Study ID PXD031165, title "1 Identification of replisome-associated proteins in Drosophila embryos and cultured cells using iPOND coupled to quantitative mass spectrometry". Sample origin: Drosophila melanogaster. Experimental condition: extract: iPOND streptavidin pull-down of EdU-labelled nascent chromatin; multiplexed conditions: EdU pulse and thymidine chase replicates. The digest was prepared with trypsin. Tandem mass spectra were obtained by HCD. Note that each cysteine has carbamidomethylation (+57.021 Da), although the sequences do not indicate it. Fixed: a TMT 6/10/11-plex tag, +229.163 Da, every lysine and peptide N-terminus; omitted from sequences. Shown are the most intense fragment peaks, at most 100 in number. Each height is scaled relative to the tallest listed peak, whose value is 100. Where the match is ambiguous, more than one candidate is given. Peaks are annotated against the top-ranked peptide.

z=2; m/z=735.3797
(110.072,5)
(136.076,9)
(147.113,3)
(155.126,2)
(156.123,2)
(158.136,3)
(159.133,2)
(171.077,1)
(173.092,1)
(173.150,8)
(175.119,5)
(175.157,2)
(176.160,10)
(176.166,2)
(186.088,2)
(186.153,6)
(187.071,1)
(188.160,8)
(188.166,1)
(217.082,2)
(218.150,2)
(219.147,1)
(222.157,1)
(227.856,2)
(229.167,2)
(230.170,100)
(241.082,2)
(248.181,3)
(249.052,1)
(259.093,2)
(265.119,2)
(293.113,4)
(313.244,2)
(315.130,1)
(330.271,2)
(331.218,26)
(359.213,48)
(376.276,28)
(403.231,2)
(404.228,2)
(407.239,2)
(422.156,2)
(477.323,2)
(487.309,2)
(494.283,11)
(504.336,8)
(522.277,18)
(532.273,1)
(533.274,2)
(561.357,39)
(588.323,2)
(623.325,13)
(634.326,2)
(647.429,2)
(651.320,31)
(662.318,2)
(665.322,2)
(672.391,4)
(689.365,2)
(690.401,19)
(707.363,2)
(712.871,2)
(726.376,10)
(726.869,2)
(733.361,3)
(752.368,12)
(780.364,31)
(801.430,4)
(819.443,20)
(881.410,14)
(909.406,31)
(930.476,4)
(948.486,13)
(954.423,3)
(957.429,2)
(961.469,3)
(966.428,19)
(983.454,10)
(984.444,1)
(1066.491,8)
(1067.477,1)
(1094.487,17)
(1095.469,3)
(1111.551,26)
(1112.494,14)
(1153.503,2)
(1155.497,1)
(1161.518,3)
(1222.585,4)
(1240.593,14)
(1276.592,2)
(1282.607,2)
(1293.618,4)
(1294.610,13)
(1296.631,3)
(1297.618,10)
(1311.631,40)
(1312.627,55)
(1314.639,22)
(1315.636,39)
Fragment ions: 136.076 [imm Y]; 186.088 [int(GQ)]; 187.071 [int(EG)]; 230.170 [whole tag]; 241.082 [int(EE-18)]; 259.093 [int(EE)]; 265.119 [int(YE-28)]; 293.113 [int(YE)]; 315.130 [int(EGQ)]; 331.218 [a1]; 359.213 [b1]; 376.276 [y1]; 422.156 [int(YEE)]; 487.309 [y2-17]; 494.283 [a2]; 504.336 [y2]; 522.277 [b2]; 561.357 [y3]; 623.325 [a3]; 651.320 [b3]; 672.391 [y4-18]; 690.401 [y4]; 726.376 [p-18^2+]; 726.869 [p-17^2+]; 752.368 [a4]; 780.364 [b4]; 801.430 [y5-18]; 819.443 [y5]; 881.410 [a5]; 909.406 [b5]; 930.476 [y6-18]; 948.486 [y6]; 966.428 [b6]; 1066.491 [a7]; 1094.487 [b7]; 1111.551 [y7]
Best candidate: EYEEEGQK - very high, 99%
Modifications: only the fixed ones
Mass error: -0.2 ppm
Share of listed intensity explained: 62%
Cleavages seen: 7 of 7
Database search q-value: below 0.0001
Taxon: Drosophila melanogaster
Neutral mass: 1468.745 Da
Stretches of unproven order: none